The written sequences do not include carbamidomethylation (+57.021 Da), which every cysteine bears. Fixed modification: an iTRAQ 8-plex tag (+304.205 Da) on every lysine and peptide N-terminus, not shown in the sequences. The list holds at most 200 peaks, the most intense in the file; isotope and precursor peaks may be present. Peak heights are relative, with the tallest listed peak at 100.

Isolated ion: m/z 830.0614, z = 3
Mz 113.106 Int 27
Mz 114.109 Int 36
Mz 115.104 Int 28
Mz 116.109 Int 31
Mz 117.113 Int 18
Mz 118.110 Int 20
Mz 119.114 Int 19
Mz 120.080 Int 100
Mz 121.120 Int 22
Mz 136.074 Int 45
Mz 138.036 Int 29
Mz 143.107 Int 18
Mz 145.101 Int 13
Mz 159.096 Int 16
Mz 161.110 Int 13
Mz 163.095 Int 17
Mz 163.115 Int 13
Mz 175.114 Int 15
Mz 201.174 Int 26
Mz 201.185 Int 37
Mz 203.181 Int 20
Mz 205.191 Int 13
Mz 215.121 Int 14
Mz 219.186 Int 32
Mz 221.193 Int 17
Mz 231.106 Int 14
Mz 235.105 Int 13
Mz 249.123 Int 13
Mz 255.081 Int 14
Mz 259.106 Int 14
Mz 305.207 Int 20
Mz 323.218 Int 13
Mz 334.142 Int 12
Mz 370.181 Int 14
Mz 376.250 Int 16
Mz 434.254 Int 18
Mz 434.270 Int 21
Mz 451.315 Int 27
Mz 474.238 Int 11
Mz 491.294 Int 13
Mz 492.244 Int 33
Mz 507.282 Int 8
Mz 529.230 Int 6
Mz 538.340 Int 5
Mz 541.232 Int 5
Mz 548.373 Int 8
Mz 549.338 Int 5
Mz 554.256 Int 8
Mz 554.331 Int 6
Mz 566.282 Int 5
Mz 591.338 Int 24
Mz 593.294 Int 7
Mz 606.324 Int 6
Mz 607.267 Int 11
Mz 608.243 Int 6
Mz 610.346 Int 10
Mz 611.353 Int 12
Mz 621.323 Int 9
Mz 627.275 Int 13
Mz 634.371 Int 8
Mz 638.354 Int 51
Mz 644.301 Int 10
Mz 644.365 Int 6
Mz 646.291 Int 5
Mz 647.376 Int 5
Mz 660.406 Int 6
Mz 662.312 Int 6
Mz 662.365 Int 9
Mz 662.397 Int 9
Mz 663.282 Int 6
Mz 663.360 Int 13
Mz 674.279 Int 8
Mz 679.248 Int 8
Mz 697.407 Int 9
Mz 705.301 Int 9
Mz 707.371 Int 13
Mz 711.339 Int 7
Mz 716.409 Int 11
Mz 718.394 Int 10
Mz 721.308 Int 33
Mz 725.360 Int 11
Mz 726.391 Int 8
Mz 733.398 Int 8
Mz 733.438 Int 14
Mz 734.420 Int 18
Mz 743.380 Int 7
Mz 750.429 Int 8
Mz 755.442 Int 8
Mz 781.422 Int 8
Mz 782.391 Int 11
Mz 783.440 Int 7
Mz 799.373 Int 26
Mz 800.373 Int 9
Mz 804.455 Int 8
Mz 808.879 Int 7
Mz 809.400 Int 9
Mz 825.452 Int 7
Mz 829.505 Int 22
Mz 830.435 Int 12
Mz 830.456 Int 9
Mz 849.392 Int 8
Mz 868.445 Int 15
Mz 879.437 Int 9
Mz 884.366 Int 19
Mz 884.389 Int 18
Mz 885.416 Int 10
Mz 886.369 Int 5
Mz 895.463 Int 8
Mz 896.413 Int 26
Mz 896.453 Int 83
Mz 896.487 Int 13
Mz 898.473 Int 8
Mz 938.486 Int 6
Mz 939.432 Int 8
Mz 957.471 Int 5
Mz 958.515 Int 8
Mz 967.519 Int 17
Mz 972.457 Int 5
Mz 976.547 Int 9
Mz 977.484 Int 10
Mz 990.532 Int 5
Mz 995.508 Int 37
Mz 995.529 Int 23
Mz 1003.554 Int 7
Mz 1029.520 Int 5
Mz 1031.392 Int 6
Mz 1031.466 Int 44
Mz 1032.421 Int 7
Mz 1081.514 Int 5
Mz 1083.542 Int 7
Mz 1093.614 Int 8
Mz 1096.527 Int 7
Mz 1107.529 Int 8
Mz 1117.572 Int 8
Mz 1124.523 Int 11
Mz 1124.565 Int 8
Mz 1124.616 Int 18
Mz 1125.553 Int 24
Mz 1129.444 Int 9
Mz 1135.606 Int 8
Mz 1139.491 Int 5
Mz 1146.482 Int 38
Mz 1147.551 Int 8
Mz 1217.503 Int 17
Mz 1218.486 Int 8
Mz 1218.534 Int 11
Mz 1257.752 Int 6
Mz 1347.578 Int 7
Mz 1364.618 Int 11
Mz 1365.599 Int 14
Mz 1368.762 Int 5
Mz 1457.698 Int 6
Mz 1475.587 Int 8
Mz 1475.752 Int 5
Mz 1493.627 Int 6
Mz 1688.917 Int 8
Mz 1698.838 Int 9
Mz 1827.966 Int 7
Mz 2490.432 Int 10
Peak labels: y4 = 492.244, y5 = 607.267, y6 = 721.308, y7 = 884.366, y9 = 1146.482, y10 = 1217.503, y12 = 1493.627, b1 = 434.254, b3 = 638.354, b5 = 782.391, b6 = 896.453, b7 = 995.508, b8 = 1124.565, b11 = 1457.698, y4-H2O = 474.238, y9-NH3 = 1129.444, y11-NH3²⁺ = 674.279, y12-H2O = 1475.587, b4-H2O = 707.371, b7-H2O = 977.484, b8-NH3 = 1107.529, a3 = 610.346, a6 = 868.445, a7 = 967.519, internal FAD = 334.142, immonium Y = 136.074, tag reporter = 113.106, tag reporter = 114.109, tag reporter = 115.104, tag reporter = 116.109, tag reporter = 117.113, tag reporter = 118.110, tag reporter = 119.114, tag reporter = 121.120
Candidate sequences:
  EGFSGNVEFADFYNDSTER 90%
PTMs: only the fixed ones
Elemental formula: C102[13C]7H154N27[15N]O39
Calculated mass: 2487.1133 Da
Precursor error: +19.7 ppm
Matched intensity: 33%
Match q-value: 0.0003
Protein match: CG-1 domain-containing protein (Ahy_A10g050816, A0A445BAK6)
Neutral mass: 2487.162 Da
Order not shown by the fragments: G2-F3, S4-G5, S16-R19

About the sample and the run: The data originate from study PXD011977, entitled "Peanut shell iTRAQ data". The sample was taken from Arachis hypogaea. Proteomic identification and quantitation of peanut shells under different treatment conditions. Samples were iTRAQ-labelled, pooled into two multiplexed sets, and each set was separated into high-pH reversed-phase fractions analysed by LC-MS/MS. Sample conditions: run type: fraction series; material: shell; extract: high-pH reversed-phase peptide fraction; itraq channels: mixed treatment conditions. Digestion: trypsin. What were the spectra measured on? TripleTOF 5600.